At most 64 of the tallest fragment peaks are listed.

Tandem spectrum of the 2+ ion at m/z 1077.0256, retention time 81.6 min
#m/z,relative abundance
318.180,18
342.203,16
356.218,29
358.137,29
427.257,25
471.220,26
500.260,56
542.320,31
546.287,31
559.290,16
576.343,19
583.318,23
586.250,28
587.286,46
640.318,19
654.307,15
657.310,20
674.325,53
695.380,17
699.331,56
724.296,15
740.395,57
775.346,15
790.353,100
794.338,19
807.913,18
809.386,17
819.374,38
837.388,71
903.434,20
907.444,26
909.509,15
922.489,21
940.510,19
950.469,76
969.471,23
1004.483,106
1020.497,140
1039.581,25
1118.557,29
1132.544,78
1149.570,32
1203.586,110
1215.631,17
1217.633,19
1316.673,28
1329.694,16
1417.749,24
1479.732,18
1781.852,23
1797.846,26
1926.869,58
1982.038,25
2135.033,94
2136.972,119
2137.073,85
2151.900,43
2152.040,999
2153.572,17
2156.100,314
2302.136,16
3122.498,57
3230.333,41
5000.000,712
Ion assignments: y3 +NGK = 318.180; y5 +DI = 546.287; y7 +DE = 790.353; y8 +L = 903.434; y9 +T = 1004.483; y10 +Q = 1132.544; y11 +A = 1203.586; y12 +L = 1316.673; y13 +Y = 1479.732; y16 +AC[Carbamidomethyl]S = 1797.846; y17 +E = 1926.869; y18²⁺ +L = 1020.497; b3 +LLE = 356.218; b4 +A = 427.257; b5 +C[Carbamidomethyl] = 587.286; b6 +S = 674.325; b7 +Y = 837.388; b8 +L = 950.469; b10 +AQ = 1149.570; y6-H2O = 657.310; b7-H2O = 819.374; a5 = 559.290; a7 = 809.386
Suggested sequence: LLEAC[Carbamidomethyl]SYLAQTLDEDINGK, probability 99%
PTMs: carbamidomethylation on C5
Calculated mass: 2152.0358 Da
Explained intensity: 26%
Order not shown by the fragments: D13-E14, D15-I16, N17-K19

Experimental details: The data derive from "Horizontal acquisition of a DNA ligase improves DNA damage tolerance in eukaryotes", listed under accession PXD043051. The sample originates from Adineta vaga. Conditions of this sample: material: whole animal soluble protein extract. Protease: trypsin. Analysis was carried out on timsTOF Pro.